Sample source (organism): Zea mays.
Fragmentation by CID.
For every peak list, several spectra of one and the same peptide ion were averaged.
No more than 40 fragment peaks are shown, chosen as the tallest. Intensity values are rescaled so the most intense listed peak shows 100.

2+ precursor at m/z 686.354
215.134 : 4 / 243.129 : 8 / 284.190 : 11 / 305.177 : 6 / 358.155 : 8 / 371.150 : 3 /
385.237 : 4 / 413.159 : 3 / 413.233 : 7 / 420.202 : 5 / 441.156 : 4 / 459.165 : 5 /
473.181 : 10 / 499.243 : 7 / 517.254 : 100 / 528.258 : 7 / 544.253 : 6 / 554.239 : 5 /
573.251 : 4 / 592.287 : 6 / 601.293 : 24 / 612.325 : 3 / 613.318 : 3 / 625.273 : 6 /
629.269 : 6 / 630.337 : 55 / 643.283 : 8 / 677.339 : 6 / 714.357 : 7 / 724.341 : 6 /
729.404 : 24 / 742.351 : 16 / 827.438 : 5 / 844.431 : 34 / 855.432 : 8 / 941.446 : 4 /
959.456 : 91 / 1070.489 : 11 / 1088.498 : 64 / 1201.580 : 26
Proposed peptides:
1. GILEDDVLPDGTK, probability 0.99
Mods: none
Explained intensity: 95%
Bond coverage: 9 of 12
What each peak is: 215.134 -> LE-CO internal; 243.129 -> LE internal; 284.190 -> b3; 305.177 -> y3; 358.155 -> LED internal; 371.150 -> PDGT internal; 385.237 -> a4; 413.233 -> b4; 420.202 -> y4; 459.165 -> EDDV internal; 473.181 -> LEDD internal; 499.243 -> y5-H2O; 517.254 -> y5; 528.258 -> b5; 592.287 -> y11-H2O++; 601.293 -> y11++; 612.325 -> y6-H2O; 625.273 -> b6-H2O; 630.337 -> y6; 643.283 -> b6; 677.339 -> precursor-H2O++; 714.357 -> a7; 724.341 -> b7-H2O; 729.404 -> y7; 742.351 -> b7; 827.438 -> a8; 844.431 -> y8; 855.432 -> b8; 941.446 -> y9-H2O; 959.456 -> y9; 1070.489 -> y10-H2O; 1088.498 -> y10; 1201.580 -> y11